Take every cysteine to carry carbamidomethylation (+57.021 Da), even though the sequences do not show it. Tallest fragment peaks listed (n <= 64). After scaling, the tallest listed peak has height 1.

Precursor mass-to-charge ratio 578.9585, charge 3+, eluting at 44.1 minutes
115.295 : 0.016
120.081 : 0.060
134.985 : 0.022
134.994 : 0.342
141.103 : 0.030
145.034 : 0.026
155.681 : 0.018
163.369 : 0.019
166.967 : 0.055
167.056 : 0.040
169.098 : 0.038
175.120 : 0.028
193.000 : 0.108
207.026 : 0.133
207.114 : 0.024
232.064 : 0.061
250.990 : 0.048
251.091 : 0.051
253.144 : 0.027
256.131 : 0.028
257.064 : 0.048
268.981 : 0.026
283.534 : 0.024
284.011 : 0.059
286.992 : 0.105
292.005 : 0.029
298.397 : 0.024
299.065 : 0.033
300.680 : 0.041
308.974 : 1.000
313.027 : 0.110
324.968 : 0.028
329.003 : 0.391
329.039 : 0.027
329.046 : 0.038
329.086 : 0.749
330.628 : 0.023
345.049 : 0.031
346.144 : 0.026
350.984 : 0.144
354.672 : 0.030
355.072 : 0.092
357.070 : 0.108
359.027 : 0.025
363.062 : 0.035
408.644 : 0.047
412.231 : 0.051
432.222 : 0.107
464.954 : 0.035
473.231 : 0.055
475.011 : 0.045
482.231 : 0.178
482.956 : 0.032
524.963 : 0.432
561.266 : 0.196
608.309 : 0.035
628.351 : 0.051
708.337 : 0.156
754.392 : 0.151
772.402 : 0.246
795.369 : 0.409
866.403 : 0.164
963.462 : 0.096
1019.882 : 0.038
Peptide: KAEWLGSPASFEQER (high)
PTMs: none
Theoretical neutral mass: 1733.8373 Da
Cleavages seen: 8 of 14
From protein: Protein FAM161B (FAM161B, Q96MY7)
Protein positions: 185-199
Taxon: Homo sapiens
Stretches of unproven order: K1-L5, G6-S7, Q13-E14
Peak labels: 120.081 imm F | 175.120 y1 | 256.131 SPA internal | 354.672 y5++ | 432.222 y3 | 473.231 y8-H2O++ | 482.231 y8++ | 561.266 y4 | 628.351 b5 | 708.337 y5 | 754.392 b7-H2O | 772.402 b7 | 795.369 y6 | 866.403 y7 | 963.462 y8

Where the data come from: Organism of origin: Homo sapiens. The proteins were cleaved with trypsin. Precursors were fragmented using HCD.